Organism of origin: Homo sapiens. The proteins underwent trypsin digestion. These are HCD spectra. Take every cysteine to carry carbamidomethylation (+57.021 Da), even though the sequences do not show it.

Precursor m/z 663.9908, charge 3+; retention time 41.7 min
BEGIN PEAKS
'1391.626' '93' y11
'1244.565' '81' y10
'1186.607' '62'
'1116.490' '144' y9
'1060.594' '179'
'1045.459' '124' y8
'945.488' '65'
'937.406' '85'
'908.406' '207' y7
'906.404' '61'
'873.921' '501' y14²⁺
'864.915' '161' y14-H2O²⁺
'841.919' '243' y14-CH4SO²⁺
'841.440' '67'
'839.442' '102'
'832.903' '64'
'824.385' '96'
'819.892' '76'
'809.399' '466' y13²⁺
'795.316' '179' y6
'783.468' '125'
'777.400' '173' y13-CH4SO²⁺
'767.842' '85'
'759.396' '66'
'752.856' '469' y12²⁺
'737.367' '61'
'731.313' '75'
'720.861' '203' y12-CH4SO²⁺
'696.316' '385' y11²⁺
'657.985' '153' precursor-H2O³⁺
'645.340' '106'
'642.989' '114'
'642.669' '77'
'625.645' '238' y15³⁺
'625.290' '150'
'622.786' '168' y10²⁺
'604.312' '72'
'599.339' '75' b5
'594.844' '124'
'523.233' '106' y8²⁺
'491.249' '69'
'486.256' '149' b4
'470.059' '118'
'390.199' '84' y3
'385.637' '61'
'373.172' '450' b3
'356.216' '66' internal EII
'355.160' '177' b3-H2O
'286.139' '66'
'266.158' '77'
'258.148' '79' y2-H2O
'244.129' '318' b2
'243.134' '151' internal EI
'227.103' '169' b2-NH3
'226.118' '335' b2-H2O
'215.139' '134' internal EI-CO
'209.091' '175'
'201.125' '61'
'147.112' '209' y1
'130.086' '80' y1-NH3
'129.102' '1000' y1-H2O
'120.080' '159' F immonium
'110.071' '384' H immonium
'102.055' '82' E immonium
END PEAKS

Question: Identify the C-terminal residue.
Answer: That is lysine (K).

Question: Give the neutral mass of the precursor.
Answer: Neutral mass: 1988.951 Da; formula: (m/z − 1.00728) × 3.

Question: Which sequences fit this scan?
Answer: DKEIIFQAHIEEM[Oxidation]NEK [very high]